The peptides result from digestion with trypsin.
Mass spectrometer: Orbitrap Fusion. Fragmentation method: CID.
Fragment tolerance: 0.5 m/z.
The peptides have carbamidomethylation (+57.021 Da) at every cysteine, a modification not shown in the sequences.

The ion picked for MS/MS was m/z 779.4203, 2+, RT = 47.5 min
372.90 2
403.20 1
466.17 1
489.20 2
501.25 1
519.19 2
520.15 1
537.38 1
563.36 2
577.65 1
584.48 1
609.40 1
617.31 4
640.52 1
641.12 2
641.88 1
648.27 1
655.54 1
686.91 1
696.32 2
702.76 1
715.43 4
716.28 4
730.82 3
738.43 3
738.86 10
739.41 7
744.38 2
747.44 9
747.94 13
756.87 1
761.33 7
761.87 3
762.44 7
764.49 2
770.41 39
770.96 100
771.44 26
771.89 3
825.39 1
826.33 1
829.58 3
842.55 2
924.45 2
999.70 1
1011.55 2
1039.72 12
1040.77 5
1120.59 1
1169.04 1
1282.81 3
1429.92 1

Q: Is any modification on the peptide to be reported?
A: Yes, as follows: oxidation on M2.

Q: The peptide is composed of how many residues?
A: Length: 14 residues.

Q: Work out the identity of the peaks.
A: 489.20: y5, 617.31: y6, 715.43: y13++, 770.41: precursor-H2O++, 829.58: y8, 842.55: b7, 1039.72: y10, 1040.77: y10 isotope, 1282.81: y12

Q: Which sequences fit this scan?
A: QM(+15.99)DKPILVQGGSLR
How sure: firm

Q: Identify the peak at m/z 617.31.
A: The peak at m/z 617.31 belongs to y6, i.e. the last 6 residues (QGGSLR), charge 1+.

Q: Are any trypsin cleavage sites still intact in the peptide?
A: Missed cleavages: none.

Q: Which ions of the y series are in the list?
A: y5, y6, y8, y10, y12 and y13.